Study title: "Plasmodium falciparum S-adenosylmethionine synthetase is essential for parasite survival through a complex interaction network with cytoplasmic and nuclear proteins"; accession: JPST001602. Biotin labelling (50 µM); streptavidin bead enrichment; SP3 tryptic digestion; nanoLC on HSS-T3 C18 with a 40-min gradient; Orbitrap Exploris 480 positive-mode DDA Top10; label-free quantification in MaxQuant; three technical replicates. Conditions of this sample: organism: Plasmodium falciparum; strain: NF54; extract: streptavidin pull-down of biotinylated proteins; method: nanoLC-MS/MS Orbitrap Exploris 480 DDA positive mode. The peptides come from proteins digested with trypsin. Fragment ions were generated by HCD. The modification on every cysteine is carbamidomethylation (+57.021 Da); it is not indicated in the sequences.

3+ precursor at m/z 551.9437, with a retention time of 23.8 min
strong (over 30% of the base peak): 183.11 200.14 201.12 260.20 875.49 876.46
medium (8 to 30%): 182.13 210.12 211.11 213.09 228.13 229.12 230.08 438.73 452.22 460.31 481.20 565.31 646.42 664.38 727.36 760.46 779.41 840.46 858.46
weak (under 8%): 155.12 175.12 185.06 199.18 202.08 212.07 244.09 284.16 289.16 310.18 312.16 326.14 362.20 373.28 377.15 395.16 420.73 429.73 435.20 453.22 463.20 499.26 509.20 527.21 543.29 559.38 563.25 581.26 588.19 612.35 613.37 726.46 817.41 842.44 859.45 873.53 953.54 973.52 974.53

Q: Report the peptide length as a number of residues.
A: The peptide has 14 residues.

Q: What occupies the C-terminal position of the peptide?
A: K (lysine).

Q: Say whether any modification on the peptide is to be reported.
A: No, there is none to report.

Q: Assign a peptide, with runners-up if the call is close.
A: IDDNNEIIDIHTNK (confidence 0.99)

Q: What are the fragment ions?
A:
- a2, 201.12
- b2-H2O, 211.11
- b2, 229.12
- b3-H2O, 326.14
- y3, 362.20
- y7++, 420.73
- y4, 499.26
- y5, 612.35
- y6, 727.36
- y7, 840.46
- y8, 953.54
Another precursor seems to contribute: EVDNSVSIIK (2+), giving y2 260.20, y3 373.28, y4 460.31, y5 559.38, y6 646.42, y7 760.46, y8 875.49